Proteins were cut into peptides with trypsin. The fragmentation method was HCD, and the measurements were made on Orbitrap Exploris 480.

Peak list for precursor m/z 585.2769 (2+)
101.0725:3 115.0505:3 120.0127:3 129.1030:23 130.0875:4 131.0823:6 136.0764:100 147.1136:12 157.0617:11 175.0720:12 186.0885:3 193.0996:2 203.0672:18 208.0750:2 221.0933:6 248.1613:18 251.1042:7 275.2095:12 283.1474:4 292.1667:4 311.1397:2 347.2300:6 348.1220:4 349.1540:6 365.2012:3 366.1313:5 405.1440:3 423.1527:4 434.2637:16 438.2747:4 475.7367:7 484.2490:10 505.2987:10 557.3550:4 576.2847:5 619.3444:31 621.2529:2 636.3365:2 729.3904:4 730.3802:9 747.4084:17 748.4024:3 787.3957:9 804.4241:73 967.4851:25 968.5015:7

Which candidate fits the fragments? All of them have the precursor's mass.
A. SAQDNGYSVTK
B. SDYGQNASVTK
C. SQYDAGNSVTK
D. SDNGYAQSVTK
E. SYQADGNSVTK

Answer B: SDYGQNASVTK. Matched b and y fragment ions: 4 for A, 13 for B, 4 for C, 7 for D and 5 for E.

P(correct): 0.99
Peak annotations:
- imm Q, 101.0725
- y1-H2O+, 129.1030
- y1-NH3+, 130.0875
- imm Y, 136.0764
- y1+, 147.1136
- a2+, 175.0720
- internal GQ, 186.0885
- internal YG-CO, 193.0996
- b2+, 203.0672
- internal YG, 221.0933
- y2+, 248.1613
- y3+, 347.2300
- b3-H2O+, 348.1220
- internal YGQ, 349.1540
- y7-H2O++, 365.2012
- b3+, 366.1313
- b4-H2O+, 405.1440
- b4+, 423.1527
- y4+, 434.2637
- y9-NH3++, 475.7367
- y9++, 484.2490
- y5+, 505.2987
- y6+, 619.3444
- y7-H2O+, 729.3904
- y7-NH3+, 730.3802
- y7+, 747.4084
- y8-NH3+, 787.3957
- y8+, 804.4241
- y9+, 967.4851